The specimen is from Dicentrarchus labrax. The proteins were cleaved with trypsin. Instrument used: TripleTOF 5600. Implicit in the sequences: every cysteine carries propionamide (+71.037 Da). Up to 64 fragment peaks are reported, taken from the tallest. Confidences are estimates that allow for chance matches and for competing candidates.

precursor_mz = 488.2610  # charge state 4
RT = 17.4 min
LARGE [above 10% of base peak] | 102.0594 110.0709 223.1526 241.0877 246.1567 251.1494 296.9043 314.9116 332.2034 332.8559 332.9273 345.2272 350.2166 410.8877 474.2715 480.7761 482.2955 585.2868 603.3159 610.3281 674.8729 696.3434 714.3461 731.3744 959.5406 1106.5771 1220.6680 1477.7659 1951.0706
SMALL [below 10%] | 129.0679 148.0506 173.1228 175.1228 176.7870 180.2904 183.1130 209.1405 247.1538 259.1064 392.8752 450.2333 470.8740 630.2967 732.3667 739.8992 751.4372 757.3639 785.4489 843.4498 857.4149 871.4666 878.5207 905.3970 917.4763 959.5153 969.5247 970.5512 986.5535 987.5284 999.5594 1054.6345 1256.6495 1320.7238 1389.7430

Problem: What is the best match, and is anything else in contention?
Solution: HLVPLRDQM[Oxidation]LQEEVAR 0.99

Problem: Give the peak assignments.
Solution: 110.0709 imm. H, 223.1526 a2, 246.1567 y2, 251.1494 b2, 332.2034 b3-18, 345.2272 y3, 350.2166 b3, 474.2715 y4, 603.3159 y5, 610.3281 b10^2, 714.3461 y6-17, 731.3744 y6, 757.3639 internal PLRDQM[Oxidation], 959.5406 b8, 1106.5771 b9

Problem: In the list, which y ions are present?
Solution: y2, y3, y4, y5 and y6.

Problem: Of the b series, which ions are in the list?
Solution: b2, b3, b8, b9 and b10.